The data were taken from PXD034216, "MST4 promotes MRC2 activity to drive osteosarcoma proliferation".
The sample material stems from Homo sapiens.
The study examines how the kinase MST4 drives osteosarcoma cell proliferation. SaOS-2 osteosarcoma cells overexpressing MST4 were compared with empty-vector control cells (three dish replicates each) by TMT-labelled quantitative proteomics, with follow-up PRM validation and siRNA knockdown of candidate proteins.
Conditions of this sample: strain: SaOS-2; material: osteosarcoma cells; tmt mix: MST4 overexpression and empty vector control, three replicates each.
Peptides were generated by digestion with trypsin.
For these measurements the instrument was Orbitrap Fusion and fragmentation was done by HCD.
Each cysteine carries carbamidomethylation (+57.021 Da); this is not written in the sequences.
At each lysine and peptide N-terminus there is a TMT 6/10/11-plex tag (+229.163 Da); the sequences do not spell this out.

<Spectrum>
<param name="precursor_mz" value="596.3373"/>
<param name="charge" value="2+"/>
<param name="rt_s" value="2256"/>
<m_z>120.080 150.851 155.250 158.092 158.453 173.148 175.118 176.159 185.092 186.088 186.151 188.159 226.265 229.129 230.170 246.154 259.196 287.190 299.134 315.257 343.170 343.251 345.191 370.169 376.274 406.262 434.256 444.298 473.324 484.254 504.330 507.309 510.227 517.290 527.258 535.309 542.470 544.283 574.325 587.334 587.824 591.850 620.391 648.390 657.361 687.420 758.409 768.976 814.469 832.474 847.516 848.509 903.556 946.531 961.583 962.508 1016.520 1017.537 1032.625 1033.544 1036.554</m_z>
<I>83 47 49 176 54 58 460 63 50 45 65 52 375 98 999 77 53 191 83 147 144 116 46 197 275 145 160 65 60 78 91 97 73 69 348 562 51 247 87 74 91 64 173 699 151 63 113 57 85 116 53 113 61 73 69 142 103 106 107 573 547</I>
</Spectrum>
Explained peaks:
* 175.118 = y1 +R
* 246.154 = y2 +A
* 544.283 = y5 +PSN
* 657.361 = y6 +L
* 758.409 = y7 +T
* 287.190 = b1 +G
* 434.256 = b2 +F
* 535.309 = b3 +T
* 648.390 = b4 +L
* 832.474 = b6 +PS
* 946.531 = b7 +N
* 1017.537 = b8 +A
* 158.092 = y1-NH3
* 229.129 = y2-NH3
* 343.170 = y3-NH3
* 527.258 = y5-NH3
* 517.290 = b3-H2O
* 814.469 = b6-H2O
* 259.196 = a1
* 406.262 = a2
* 507.309 = a3
* 620.391 = a4
* 587.334 = parent-H2O 2+
* 587.824 = parent-NH3 2+
* 185.092 = internal-PS
* 186.088 = internal-NA
* 299.134 = internal-PSN
* 370.169 = internal-PSNA
* 120.080 = imm. F
* 230.170 = tag ion
Putative IDs: {"GFTLPSNAR": 0.99}
Modifications: only the fixed ones
Chemical formula: C50[13C]4H87N14[15N]O15
Calculated monoisotopic mass: 1190.6611 Da
Error: -0.9 ppm
Explained intensity: 61%
Cleavages seen: 7 of 8
Protein: Centrosomal protein of 131 kDa (CEP131, Q9UPN4)
Location: 135-143
Order taken from the database: P5-S6